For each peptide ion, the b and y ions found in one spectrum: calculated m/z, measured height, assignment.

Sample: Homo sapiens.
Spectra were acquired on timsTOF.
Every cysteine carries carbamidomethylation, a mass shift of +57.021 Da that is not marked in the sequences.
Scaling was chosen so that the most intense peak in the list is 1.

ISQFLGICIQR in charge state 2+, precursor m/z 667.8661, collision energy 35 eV
1) 303.178/0.442 "y2"
2) 329.182/0.460 "b3"
3) 416.262/0.281 "y3"
4) 476.250/0.674 "b4"
5) 576.292/0.554 "y4"
6) 646.356/0.232 "b6"
7) 689.376/0.451 "y5"
8) 746.398/0.616 "y6"
9) 859.482/1.000 "y7"
10) 919.471/0.527 "b8"
11) 1006.550/0.371 "y8"
12) 1134.609/0.116 "y9"
13) 1221.641/0.040 "y10"

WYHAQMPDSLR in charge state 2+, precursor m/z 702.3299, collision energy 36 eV
1) 487.209/1.000 "b3"
2) 587.315/0.434 "y5"
3) 718.355/0.558 "y6"
4) 846.414/0.522 "y7"
5) 917.451/0.584 "y8"
6) 1054.510/0.354 "y9"

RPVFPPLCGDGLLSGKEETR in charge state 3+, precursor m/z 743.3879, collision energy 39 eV
1) 276.167/0.498 "y2"
2) 299.179/0.608 "b5^2"
3) 331.677/0.370 "y5^2"
4) 353.230/0.306 "b3"
5) 360.188/0.553 "y6^2"
6) 403.704/1.000 "y7^2"
7) 405.209/0.166 "y3"
8) 460.246/0.400 "y8^2"
9) 484.263/0.413 "b8^2"
10) 500.298/0.970 "b4"
11) 534.252/0.247 "y4"
12) 545.299/0.443 "y10^2"
13) 570.287/0.277 "b10^2"
14) 597.351/0.311 "b5"
15) 598.798/0.340 "b11^2"
16) 602.812/0.873 "y11^2"
17) 631.323/0.174 "y12^2"
18) 655.340/0.383 "b12^2"
19) 711.338/0.336 "y13^2"
20) 719.368/0.426 "y6"
21) 806.400/0.783 "y7"
22) 807.488/0.328 "b7"
23) 816.406/0.345 "y15^2"
24) 864.933/0.208 "y16^2"
25) 919.484/0.400 "y8"
26) 938.467/0.430 "y17^2"
27) 967.518/0.204 "b8"
28) 1024.540/0.243 "b9"
29) 1036.528/0.166 "y19^2"
30) 1089.590/0.366 "y10"
31) 1139.567/0.098 "b10"
32) 1196.588/0.247 "b11"
33) 1204.617/0.149 "y11"
34) 1261.638/0.421 "y12"
35) 1309.672/0.251 "b12"
36) 1422.756/0.192 "b13"

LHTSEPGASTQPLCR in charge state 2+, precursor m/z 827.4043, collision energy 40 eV
1) 352.198/0.649 "b3"
2) 545.286/0.340 "y4"
3) 568.273/0.752 "b5"
4) 774.393/1.000 "y6"
5) 861.425/0.206 "y7"
6) 1086.536/0.371 "y10"
7) 1215.579/0.124 "y11"
8) 1403.658/0.299 "y13"

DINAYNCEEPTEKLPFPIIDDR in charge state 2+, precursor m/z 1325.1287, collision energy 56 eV
1) 414.198/1.000 "b4"
2) 518.257/0.706 "y4"
3) 728.394/0.676 "y6"
4) 972.515/0.471 "y8"
5) 1436.563/0.500 "b12"
6) 1540.837/0.441 "y13"

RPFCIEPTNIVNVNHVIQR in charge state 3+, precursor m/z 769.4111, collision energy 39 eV
1) 401.230/1.000 "b3"
2) 416.262/0.236 "y3"
3) 450.723/0.478 "b7^2"
4) 490.275/0.313 "y8^2"
5) 515.330/0.406 "y4"
6) 558.269/0.665 "b9^2"
7) 561.260/0.335 "b4"
8) 614.811/0.681 "b10^2"
9) 652.389/0.291 "y5"
10) 674.344/0.396 "b5"
11) 766.432/0.198 "y6"
12) 803.387/0.110 "b6"
13) 865.500/0.396 "y7"
14) 896.452/0.428 "b15^2"
15) 945.986/0.406 "b16^2"
16) 979.543/0.132 "y8"
17) 1001.487/0.313 "b8"
18) 1078.612/0.302 "y9"
19) 1115.530/0.313 "b9"

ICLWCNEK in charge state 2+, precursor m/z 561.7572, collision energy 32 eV
1) 274.122/0.367 "b2"
2) 276.155/0.553 "y2"
3) 390.198/0.967 "y3"
4) 550.229/0.367 "y4"
5) 736.308/0.807 "y5"
6) 849.392/0.626 "y6"
7) 1009.423/1.000 "y7"

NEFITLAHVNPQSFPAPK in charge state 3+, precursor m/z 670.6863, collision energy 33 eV
1) 244.093/0.404 "b2"
2) 244.166/0.399 "y2"
3) 391.161/0.803 "b3"
4) 412.255/0.114 "y4"
5) 436.237/1.000 "y8^2"
6) 504.245/0.466 "b4"
7) 559.324/0.290 "y5"
8) 570.296/0.316 "b10^2"
9) 605.293/0.435 "b5"
10) 611.322/0.316 "y11^2"
11) 618.822/0.052 "b11^2"
12) 646.356/0.415 "y6"
13) 646.841/0.383 "y12^2"
14) 703.383/0.482 "y13^2"
15) 718.377/0.311 "b6"
16) 753.907/0.813 "y14^2"
17) 810.449/0.767 "y15^2"
18) 871.467/0.181 "y8"
19) 883.983/0.332 "y16^2"
20) 948.504/0.249 "y17^2"
21) 985.510/0.513 "y9"
22) 1084.579/0.192 "y10"
23) 1221.637/0.052 "y11"
24) 1292.675/0.233 "y12"

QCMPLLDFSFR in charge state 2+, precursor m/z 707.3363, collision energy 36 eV
1) 409.219/0.789 "y3"
2) 556.288/0.433 "y4"
3) 671.315/0.556 "y5"
4) 784.399/0.211 "y6"
5) 897.483/1.000 "y7"
6) 994.536/0.689 "y8"
7) 1125.576/0.755 "y9"

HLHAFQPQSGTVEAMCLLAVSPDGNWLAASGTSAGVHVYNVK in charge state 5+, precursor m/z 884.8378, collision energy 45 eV
1) 360.224/0.853 "y3"
2) 367.690/1.000 "b6^2"
3) 523.287/0.382 "y4"
4) 602.797/0.863 "b11^2"
5) 622.356/0.539 "y5"
6) 659.841/0.490 "y13^2"
7) 730.878/0.647 "y15^2"
8) 734.373/0.598 "b6"
9) 787.420/0.500 "y16^2"
10) 817.891/0.510 "b15^2"
11) 915.505/0.539 "y8"
12) 1072.032/0.667 "y21^2"
13) 1073.574/0.314 "y10"
14) 1103.538/0.412 "b10"
15) 1318.675/0.284 "y13"

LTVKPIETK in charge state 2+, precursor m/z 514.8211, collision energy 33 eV
1) 248.160/0.288 "y2"
2) 377.203/0.185 "y3"
3) 490.287/0.380 "y4"
4) 587.340/1.000 "y5"
5) 652.439/0.332 "b6"
6) 715.435/0.685 "y6"
7) 781.482/0.413 "b7"
8) 814.503/0.598 "y7"
9) 915.551/0.277 "y8"

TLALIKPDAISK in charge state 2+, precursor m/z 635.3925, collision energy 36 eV
1) 286.176/0.459 "b3"
2) 399.260/0.917 "b4"
3) 418.266/1.000 "y4"
4) 512.344/0.771 "b5"
5) 533.293/0.569 "y5"
6) 630.346/0.872 "y6"
7) 758.441/0.569 "y7"
8) 871.525/0.550 "y8"
9) 923.556/0.349 "b9"
10) 984.609/0.835 "y9"
11) 1055.646/0.605 "y10"

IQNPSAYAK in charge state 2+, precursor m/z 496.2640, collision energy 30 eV
1) 218.150/0.493 "y2"
2) 356.193/0.623 "b3"
3) 381.213/0.788 "y3"
4) 452.250/0.336 "y4"
5) 453.246/0.651 "b4"
6) 539.282/0.171 "y5"
7) 540.278/0.870 "b5"
8) 636.335/1.000 "y6"
9) 750.378/0.993 "y7"
10) 878.437/0.473 "y8"

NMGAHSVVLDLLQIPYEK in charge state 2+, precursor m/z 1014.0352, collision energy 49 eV
1) 439.219/1.000 "y3"
2) 511.208/0.916 "b5"
3) 536.271/0.590 "y4"
4) 777.414/0.879 "y6"
5) 796.377/0.277 "b8"
6) 909.461/0.976 "b9"
7) 1003.582/0.626 "y8"
8) 1024.488/0.626 "b10"
9) 1231.693/0.325 "y10"